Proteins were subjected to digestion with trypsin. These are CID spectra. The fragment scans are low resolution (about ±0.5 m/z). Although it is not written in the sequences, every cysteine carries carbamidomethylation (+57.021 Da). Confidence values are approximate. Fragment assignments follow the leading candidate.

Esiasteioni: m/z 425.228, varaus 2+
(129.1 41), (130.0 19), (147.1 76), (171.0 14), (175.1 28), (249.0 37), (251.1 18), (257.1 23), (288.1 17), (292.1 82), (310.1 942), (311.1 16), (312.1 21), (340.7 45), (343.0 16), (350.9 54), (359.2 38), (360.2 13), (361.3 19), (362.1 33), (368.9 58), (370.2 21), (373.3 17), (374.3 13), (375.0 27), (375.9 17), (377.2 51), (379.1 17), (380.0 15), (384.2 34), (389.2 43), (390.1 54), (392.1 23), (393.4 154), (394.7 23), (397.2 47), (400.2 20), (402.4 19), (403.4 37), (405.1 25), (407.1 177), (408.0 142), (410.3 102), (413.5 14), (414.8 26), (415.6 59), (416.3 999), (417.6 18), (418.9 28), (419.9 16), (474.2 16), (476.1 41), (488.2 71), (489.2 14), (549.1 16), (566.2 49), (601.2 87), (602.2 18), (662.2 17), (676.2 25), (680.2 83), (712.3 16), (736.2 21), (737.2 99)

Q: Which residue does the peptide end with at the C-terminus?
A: R, arginine.

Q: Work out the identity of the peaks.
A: 175.1 = y1 | 359.2 = y3 | 488.2 = y4 | 601.2 = y5 | 249.0 = b2 | 362.1 = b3 | 292.1 = y5-18^2 | 416.3 = prec-18^2 | 360.2 = y3 iso1 | 489.2 = y4 iso1 | 602.2 = y5 iso1

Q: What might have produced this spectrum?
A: M[Oxidation]TLEAIR
How sure: good
Also possible: n/a

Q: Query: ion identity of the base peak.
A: The ion prec-18^2 accounts for m/z 416.3: the whole peptide after loss of water.

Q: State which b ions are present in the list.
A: b2 and b3.

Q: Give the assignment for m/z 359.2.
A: m/z: 359.2 | Ion: y3 | Description: the last 3 residues (AIR), charge 1+

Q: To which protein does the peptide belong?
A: Chromosome partition protein MukB (mukB, Q8XDG0), residues 244 to 250.